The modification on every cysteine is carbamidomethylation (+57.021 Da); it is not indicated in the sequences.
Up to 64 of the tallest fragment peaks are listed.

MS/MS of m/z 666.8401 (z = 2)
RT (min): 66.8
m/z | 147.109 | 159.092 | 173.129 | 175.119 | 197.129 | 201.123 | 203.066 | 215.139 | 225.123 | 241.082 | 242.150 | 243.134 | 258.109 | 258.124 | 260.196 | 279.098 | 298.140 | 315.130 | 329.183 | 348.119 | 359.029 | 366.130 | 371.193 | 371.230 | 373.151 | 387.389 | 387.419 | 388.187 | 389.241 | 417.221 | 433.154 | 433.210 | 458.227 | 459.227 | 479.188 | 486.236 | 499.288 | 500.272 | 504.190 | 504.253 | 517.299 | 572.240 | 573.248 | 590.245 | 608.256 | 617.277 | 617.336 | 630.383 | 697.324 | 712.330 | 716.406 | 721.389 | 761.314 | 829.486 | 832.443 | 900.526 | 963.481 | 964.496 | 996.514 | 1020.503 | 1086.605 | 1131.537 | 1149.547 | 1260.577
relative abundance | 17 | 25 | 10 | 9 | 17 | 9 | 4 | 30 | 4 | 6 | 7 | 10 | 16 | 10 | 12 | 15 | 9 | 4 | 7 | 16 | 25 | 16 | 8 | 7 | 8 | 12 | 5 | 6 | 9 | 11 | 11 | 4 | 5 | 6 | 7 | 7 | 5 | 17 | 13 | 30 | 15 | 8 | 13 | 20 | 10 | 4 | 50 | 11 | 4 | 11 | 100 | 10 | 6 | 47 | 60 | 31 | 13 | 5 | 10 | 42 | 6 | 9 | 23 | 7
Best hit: MDWALVLSGGGAR
Estimated confidence: 99%
Chemical formula: C58H93N17O17S; Monoisotopic mass: 1331.6656 Da; Matched intensity: 36%; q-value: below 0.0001; Precursor neutral mass: 1331.666 Da; Order not fixed by the main ion series: M1-D2, G9-A12
Identified fragments: 175.119 y1, 417.221 y5, 504.253 y6, 617.336 y7, 716.406 y8, 829.486 y9, 900.526 y10, 1086.605 y11, 433.154 b3, 504.190 b4, 617.277 b5, 373.151 internal-DWA, 486.236 internal-DWAL, 159.092 W immonium
Further peaks fit a co-eluting peptide: EIYDSLQEGMDSIQEIK, charge 3, m/z 666.65; its peaks: 243.134 b2, 260.196 y2, 389.241 y3, 517.299 y4, 608.256 b5, 630.383 y5, 832.443 y7, 963.481 y8, 1020.503 y9, 1149.547 y10

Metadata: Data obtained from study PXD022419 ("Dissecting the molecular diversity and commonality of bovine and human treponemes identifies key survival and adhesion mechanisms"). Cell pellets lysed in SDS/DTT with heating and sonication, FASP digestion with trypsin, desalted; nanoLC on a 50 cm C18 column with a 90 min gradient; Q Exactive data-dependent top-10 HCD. Conditions of this sample: organism: Treponema phagedenis; material: cell pellet. Proteolytic enzyme: trypsin. Acquisition instrument: Q Exactive.